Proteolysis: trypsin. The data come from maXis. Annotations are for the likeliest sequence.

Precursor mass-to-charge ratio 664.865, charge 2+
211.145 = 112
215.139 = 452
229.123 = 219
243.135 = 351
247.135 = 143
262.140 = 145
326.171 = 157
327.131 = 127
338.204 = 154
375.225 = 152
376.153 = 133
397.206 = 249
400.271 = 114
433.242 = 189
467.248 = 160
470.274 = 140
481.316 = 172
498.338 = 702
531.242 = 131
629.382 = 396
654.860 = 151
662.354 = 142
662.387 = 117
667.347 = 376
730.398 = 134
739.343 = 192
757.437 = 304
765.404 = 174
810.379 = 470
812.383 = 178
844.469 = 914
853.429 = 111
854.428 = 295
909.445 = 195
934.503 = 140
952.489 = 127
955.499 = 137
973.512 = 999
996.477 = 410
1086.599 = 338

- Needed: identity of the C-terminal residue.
  It is arginine (R).

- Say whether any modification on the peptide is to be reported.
  No, none.

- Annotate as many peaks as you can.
  498.338: y4; 629.382: y5 +M; 757.437: y6 +Q; 844.469: y7 +S; 973.512: y8 +E; 1086.599: y9 +L; 243.135: b2 +EL; 481.316: y4-NH3; 955.499: y8-H2O; 338.204: b3-H2O; 467.248: b4-H2O; 215.139: a2; 211.145: internal PL

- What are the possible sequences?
  1) ELLESQMPLLR: very strong

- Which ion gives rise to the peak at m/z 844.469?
  The peak at m/z 844.469 comes from y7, that is, the last 7 residues (SQMPLLR), charge 1+.

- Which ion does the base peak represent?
  Peak at m/z 973.512, assigned y8: the last 8 residues (ESQMPLLR), charge 1+.